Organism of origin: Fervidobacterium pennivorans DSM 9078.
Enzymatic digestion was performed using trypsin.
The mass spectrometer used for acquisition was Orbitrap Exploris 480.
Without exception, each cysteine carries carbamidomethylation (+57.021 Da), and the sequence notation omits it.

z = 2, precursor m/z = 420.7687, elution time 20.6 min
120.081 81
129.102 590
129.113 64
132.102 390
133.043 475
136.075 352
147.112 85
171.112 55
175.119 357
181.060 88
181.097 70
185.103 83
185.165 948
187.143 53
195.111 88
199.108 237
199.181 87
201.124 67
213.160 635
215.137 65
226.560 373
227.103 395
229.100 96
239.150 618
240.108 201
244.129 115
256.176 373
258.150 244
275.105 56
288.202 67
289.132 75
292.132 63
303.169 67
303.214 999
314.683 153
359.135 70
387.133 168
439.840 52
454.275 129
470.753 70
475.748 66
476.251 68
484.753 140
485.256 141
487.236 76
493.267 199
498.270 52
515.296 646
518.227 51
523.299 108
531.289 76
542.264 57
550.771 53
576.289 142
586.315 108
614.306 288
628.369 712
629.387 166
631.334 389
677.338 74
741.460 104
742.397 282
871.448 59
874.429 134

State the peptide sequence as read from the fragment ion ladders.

Precursor: m/z 420.7687; charge: 2+; neutral mass: 839.523 Da.

The y-ion series, read from the C-terminus, with a start of 19.018 (water plus a proton):
y1 175.119: +156.101 = R
y2 303.214: +128.095 = K
y4 515.296: +212.082 = a gap (could be D + P, in either order)
y6 741.460: +226.164 = tentatively L/I + L/I
How far from the last y ion to MH+? 99.07 = V

What the steps support is V[226.164 Da][212.082 Da]KR; they leave the rest open.

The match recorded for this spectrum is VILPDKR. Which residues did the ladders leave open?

226.164: IL, 226.168 by calculation
212.082: PD, 212.080 by calculation
Total: 839.523 Da calculated, 839.523 Da from the precursor.

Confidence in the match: 95%
Peak labels: 129.113 is imm. R | 175.119 is y1 | 185.165 is a2 | 213.160 is b2 | 258.150 is y4^2 | 303.214 is y2 | 498.270 is y4-NH3 | 515.296 is y4 | 741.460 is y6